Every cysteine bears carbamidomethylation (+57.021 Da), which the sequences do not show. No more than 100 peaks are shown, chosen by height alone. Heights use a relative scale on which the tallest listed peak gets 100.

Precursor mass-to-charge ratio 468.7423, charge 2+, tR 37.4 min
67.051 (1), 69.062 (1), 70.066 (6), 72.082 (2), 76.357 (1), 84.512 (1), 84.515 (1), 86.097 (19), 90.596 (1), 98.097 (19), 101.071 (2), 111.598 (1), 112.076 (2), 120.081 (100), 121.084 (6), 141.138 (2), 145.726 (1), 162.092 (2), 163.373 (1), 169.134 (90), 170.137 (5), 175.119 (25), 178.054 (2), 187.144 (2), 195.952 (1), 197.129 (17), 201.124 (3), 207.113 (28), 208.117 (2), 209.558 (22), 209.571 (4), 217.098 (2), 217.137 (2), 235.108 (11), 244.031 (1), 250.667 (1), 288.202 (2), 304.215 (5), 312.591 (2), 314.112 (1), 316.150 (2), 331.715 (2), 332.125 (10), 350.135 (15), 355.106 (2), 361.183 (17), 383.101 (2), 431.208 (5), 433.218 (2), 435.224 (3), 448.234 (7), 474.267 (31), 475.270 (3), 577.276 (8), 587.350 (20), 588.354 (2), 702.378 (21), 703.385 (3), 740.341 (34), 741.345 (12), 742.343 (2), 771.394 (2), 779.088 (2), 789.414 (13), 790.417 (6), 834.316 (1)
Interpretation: FSDILADR
Estimated confidence: 0.99
Molecular formula: C41H65N11O14
Theoretical neutral mass: 935.4712 Da
Precursor error: -1.3 ppm
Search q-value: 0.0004
Measured neutral mass: 935.470 Da
Annotated peaks: 86.10 = L/I immonium, 120.08 = F immonium, 121.08 = F immonium M+1, 175.12 = y1, 207.11 = a2, 208.12 = a2 M+1, 217.10 = b2-H2O, 235.11 = b2, 316.15 = internal-SDI, 332.13 = b3-H2O, 350.14 = b3, 361.18 = y3, 474.27 = y4, 475.27 = y4 M+1, 587.35 = y5, 588.35 = y5 M+1, 702.38 = y6, 703.39 = y6 M+1, 771.39 = y7-H2O, 789.41 = y7, 790.42 = y7 M+1

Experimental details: The sample is from Synechocystis sp. PCC 6803 substr. GT-I. Sample conditions: strain: PCC 6803 substrain GT-I; material: cells; medium: BG-11; setting: turbidostat photobioreactor, artificial day-night light regime, 7% CO2. Proteolytic enzyme: trypsin. Acquisition: HCD on Q Exactive HF.